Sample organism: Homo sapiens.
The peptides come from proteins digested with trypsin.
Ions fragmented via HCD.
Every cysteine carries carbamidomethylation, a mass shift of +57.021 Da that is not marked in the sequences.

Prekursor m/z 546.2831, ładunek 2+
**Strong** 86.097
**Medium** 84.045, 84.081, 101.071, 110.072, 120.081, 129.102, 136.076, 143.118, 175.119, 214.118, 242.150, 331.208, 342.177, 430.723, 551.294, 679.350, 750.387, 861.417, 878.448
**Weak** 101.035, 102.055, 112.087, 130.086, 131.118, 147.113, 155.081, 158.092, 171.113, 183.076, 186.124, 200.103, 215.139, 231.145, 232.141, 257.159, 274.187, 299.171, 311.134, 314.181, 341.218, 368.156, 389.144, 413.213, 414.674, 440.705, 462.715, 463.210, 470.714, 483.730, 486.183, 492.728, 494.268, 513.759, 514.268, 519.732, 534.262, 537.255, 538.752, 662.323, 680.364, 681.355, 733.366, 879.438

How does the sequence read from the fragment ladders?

Precursor m/z 546.2831, charge 2+, neutral mass 1090.552 Da.

y-ion ladder, read starting at the C-terminus, from H2O plus a proton (19.018):
y1 175.119: +156.101 = R
y2 274.187: +99.068 = V
y3 331.208: +57.021 = G
y4 494.268: +163.060 = Y
y5 551.294: +57.026 = G
y6 679.350: +128.056 = Q
y7 750.387: +71.037 = A
y8 878.448: +128.061 = Q
Delta mass, final y ion to intact peptide (MH+): 213.11 = a gap that fits G + R, or N + V (order open)

b-ion series, N-terminus onward, starting at 1.007 (a proton):
b1 101.035: +100.028 = G with the terminal +43.01
b2 214.118: +113.083 = L/I
b3 342.177: +128.059 = Q
b4 413.213: +71.036 = A

Match: [+43.0058]-GLQAQGYGVR, calculated mass 1090.552 Da. The steps do not tell L from I, so the letters chosen there are not shown by the ladders.

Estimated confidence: secure
Ion assignments: 84.045 (imm. Q-NH3), 86.097 (imm. L/I), 101.035 (b1), 101.071 (imm. Q), 112.087 (imm. R-NH3), 136.076 (imm. Y), 158.092 (y1-NH3), 175.119 (y1), 186.124 (a2), 200.103 (QA internal), 214.118 (b2), 242.150 (LQ internal), 257.159 (y2-NH3), 274.187 (y2), 314.181 (a3), 331.208 (y3), 342.177 (b3), 413.213 (b4), 494.268 (y4), 534.262 (y5-NH3), 551.294 (y5), 662.323 (y6-NH3), 679.350 (y6), 733.366 (y7-NH3), 750.387 (y7), 861.417 (y8-NH3), 878.448 (y8)